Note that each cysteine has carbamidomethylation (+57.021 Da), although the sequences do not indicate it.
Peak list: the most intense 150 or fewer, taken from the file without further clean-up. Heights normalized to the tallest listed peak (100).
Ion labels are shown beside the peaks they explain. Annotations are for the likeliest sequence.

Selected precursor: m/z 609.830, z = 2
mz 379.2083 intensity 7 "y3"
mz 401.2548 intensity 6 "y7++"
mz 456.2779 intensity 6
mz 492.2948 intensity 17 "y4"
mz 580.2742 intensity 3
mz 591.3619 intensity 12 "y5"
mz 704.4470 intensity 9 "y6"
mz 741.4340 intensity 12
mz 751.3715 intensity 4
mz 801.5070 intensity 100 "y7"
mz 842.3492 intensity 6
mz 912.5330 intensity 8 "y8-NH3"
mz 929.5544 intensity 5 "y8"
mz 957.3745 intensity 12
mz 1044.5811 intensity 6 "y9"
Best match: SSDQPLVLFGR (prob. 99%)
Formula: C54H87N15O17 | Calculated mass: 1217.6404 Da | Bonds covered: 7 of 10 | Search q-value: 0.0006 | Protein: PRA1 family protein B2 (PRA1B2, Q9SIY7) | Residues: 119-129 | Neutral mass: 1217.645 Da

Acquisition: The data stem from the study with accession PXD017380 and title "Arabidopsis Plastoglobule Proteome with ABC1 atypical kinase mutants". Taxon: Arabidopsis thaliana. Experimental condition: strain: Col-0; time: 2.5 weeks growth; medium: soil, 16 hour photoperiod. The protease here was trypsin. Data acquired on Q Exactive.